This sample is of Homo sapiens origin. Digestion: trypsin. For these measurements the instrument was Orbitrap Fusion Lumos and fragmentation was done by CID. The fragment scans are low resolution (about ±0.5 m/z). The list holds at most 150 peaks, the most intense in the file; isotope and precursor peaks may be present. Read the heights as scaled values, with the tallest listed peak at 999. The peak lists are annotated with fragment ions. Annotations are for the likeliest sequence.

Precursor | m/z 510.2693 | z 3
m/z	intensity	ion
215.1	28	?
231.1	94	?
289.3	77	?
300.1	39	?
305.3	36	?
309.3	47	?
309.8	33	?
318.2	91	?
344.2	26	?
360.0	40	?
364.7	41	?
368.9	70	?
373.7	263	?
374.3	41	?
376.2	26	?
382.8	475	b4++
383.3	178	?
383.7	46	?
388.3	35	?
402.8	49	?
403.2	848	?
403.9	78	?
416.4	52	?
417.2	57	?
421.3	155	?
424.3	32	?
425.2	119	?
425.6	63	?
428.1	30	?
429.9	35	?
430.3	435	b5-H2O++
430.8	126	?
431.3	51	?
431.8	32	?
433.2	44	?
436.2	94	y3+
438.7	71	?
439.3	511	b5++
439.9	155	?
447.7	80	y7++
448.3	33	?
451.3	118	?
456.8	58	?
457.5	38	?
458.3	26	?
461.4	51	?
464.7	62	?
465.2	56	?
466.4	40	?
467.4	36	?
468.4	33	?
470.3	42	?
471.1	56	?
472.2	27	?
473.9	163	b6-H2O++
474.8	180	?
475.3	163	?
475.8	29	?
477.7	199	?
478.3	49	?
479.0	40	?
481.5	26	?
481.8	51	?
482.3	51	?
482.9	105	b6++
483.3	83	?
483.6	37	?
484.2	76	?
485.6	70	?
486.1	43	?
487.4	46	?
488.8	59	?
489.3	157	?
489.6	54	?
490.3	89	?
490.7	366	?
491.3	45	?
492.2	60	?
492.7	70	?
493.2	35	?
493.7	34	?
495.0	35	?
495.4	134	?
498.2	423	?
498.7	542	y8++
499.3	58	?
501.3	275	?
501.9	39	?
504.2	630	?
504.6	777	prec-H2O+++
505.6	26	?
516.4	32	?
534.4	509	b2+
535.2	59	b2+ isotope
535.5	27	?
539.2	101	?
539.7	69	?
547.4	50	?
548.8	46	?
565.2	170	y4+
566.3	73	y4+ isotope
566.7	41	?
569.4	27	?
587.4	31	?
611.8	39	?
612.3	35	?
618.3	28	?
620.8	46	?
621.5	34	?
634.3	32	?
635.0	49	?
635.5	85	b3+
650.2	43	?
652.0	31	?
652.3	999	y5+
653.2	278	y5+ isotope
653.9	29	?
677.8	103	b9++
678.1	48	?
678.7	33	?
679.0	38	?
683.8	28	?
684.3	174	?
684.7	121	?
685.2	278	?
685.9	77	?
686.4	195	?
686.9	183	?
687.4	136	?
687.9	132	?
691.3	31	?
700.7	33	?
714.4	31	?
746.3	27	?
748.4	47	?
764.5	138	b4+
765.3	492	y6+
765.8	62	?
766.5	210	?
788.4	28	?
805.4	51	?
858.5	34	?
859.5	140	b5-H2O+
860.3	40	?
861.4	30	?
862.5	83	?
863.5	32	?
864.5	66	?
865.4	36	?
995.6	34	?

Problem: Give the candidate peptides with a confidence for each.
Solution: TK[TMTpro]TEISEM[Oxidation]NR (firm, 99%)

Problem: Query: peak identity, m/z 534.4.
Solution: The identity of the m/z 534.4 peak is b2+: the first 2 residues (TK), charge 1+.

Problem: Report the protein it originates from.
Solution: Keratin, type II cytoskeletal 8 (KRT8, P05787), residues 303 to 312.

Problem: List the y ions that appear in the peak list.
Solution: y3, y4, y5, y6, y7 and y8.